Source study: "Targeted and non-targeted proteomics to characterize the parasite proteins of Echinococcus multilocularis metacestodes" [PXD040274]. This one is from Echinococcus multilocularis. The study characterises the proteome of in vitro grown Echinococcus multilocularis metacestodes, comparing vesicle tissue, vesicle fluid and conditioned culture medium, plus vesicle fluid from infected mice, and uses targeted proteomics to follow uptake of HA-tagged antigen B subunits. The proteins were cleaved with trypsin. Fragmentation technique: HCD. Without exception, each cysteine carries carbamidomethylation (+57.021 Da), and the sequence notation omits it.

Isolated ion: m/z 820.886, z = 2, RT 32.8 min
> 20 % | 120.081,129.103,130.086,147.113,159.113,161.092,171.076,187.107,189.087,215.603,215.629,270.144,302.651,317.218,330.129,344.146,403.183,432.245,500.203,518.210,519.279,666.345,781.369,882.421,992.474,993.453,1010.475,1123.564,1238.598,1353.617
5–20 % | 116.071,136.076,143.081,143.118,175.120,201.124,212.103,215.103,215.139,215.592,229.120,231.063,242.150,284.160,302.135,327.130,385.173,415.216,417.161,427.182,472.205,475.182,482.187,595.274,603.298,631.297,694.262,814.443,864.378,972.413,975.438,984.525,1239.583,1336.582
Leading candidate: TSVDDIQTDFSDGIK [99%]
Formula: C69H109N17O29
Monoisotopic mass: 1639.7577 Da
Bond coverage: 12 of 14
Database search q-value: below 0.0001
Source protein: Filamin (EmuJ_000859700, A0A068YFL8)
Protein's organism: Echinococcus multilocularis
Neutral mass: 1639.757 Da
Identified fragments: 120.081 -> imm. F, 129.103 -> y1-H2O+, 130.086 -> y1-NH3+, 147.113 -> y1+, 159.113 -> int SV-CO, 161.092 -> a2+, 171.076 -> b2-H2O+, 187.107 -> int SV, 189.087 -> b2+, 201.124 -> int DI-CO, 215.103 -> int VD, 229.120 -> int DI, 231.063 -> int DD, 242.150 -> int IQ, 270.144 -> b3-H2O+, 302.135 -> int SVD, 317.218 -> y3+, 330.129 -> int VDD, 344.146 -> int DDI, 385.173 -> b4-H2O+, 403.183 -> b4+, 415.216 -> y4-NH3+, 417.161 -> int SVDD, 432.245 -> y4+, 472.205 -> int DDIQ, 500.203 -> b5-H2O+, 518.210 -> b5+, 519.279 -> y5+, 603.298 -> a6+, 631.297 -> b6+, 666.345 -> y6+, 781.369 -> y7+, 882.421 -> y8+, 975.438 -> b9+, 992.474 -> y9-H2O+, 993.453 -> y9-NH3+, 1010.475 -> y9+, 1123.564 -> y10+, 1238.598 -> y11+, 1336.582 -> y12-NH3+, 1353.617 -> y12+